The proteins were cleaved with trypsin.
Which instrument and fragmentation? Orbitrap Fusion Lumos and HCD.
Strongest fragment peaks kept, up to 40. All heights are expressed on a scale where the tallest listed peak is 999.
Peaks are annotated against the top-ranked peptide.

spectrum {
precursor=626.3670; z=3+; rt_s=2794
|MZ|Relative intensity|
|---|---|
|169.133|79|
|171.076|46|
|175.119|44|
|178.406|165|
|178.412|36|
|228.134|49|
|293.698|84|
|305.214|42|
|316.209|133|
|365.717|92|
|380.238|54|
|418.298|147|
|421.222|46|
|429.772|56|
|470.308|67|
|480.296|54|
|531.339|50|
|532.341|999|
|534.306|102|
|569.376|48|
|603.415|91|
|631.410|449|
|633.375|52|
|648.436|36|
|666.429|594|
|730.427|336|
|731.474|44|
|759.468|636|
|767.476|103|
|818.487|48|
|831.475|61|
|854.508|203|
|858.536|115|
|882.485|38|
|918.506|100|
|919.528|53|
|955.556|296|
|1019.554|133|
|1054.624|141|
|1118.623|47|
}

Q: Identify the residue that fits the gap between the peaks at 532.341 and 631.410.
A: Gap of 99.069 observed, consistent with residue mass 99.068 for valine (V).

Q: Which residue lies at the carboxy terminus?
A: R (arginine).

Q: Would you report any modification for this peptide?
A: Yes. What should be reported: a TMTpro tag on the N-terminus and oxidation on M13.

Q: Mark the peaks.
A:
  532.341 b2
  759.468 b4
  666.429 y6-CH4SO
  631.410 b3
  730.427 y6
  955.556 y9-CH4SO
  854.508 y8-CH4SO
  418.298 b1
  1054.624 y10-CH4SO
  1019.554 y9
  858.536 b5
  767.476 y7-CH4SO
  534.306 y4
  918.506 y8
  365.717 y6²⁺
  603.415 a3
  470.308 y4-CH4SO
  831.475 y7
  633.375 y5
  228.134 int VQ
  569.376 y5-CH4SO
  1118.623 y10
  421.222 y3
  731.474 a4
  175.119 y1
  305.214 tag ion

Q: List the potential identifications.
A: {"[+304.2071]-LNVQVTSTPVIVM[+15.9949]R": 0.99}

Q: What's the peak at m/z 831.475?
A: m/z 831.475 is assigned as y7, that is, the last 7 residues (TPVIVMR), charge 1+.

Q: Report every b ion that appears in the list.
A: b1, b2, b3, b4 and b5.